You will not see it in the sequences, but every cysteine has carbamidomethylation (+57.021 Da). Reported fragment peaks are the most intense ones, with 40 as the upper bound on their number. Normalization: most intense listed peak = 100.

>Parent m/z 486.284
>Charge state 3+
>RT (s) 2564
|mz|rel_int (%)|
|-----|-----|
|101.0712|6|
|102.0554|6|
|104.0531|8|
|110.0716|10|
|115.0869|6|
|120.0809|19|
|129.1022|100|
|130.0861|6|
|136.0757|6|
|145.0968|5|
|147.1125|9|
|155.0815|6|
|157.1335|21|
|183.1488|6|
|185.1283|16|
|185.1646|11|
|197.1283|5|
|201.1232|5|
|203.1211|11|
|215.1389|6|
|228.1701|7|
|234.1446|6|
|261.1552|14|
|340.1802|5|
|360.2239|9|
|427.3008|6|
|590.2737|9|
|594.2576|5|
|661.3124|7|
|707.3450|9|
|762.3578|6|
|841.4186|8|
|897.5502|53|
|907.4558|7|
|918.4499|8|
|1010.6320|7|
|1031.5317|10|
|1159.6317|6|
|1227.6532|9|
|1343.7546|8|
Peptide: IALKLGVTADDVKN (99%)
Modified residues: none; Molecular formula: C64H113N17O21; Theoretical neutral mass: 1455.8297 Da; Source protein: Malate dehydrogenase, cytoplasmic (Mdh1, P14152); Order not fixed by the main ion series: G6-V7, K13-N14
What each peak is: a2 at 157.1335, b2 at 185.1283, y2 at 261.1552, y3 at 360.2239, y5 at 590.2737, y6 at 661.3124, y7 at 762.3578, y9 at 918.4499, y10 at 1031.5317, y11 at 1159.6317, y13 at 1343.7546

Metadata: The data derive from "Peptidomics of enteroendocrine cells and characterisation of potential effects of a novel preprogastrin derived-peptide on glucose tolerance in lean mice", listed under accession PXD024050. Organism(s): Mus musculus. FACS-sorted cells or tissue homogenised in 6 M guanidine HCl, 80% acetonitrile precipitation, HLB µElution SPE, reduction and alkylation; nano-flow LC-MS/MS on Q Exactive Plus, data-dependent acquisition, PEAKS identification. Was there a digestion step? No, the peptides were measured without protease treatment.